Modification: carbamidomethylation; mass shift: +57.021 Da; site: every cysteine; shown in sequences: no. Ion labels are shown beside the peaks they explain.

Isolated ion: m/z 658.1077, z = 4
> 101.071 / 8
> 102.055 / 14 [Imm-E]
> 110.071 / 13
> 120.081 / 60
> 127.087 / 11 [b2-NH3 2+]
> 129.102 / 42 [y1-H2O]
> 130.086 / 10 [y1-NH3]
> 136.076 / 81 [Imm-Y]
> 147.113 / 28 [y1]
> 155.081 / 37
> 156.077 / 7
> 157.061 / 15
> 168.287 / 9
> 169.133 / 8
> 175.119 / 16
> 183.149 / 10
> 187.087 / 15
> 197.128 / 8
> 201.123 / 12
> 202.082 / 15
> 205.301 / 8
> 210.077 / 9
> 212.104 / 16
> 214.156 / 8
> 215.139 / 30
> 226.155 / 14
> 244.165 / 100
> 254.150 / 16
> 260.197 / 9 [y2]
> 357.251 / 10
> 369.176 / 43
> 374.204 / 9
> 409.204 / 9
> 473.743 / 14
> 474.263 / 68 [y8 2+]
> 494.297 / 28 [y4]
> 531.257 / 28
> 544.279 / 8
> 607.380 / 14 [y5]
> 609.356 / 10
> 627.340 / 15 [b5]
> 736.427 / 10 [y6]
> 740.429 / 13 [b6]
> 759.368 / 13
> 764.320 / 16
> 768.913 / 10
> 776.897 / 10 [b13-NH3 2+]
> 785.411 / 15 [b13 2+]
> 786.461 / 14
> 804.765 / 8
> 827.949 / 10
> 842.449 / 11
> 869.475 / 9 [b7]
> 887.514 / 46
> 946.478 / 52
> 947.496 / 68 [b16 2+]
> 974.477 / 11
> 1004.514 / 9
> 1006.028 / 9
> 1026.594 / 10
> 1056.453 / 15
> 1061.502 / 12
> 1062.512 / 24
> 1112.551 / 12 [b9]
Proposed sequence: LRELDLEENKLESLPNEIAYLK, 99%
PTMs: none | Elemental formula: C117H193N29O39 | Monoisotopic mass: 2628.4010 Da | Mass error: +0.2 ppm | Cleavages seen: 11 of 21 | Protein's organism: Mus musculus | Neutral mass: 2628.402 Da | Order taken from the database: L1-D5, E8-N9, K10-S13, P15-N16, A19-Y20

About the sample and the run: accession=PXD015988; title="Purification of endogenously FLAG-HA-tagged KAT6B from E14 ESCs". Organism of origin: Mus musculus. Sample details: strain: E14 embryonic stem cells; material: nuclear extract; genotype: endogenous N-terminal FLAG-HA-tagged Kat6b; treatment: FLAG affinity purification, bait KAT6B; extract: anti-FLAG pull-down eluate, in-gel trypsin digest. Protease: trypsin. The mass spectrometer used was Orbitrap Fusion Lumos, with HCD as the fragmentation method.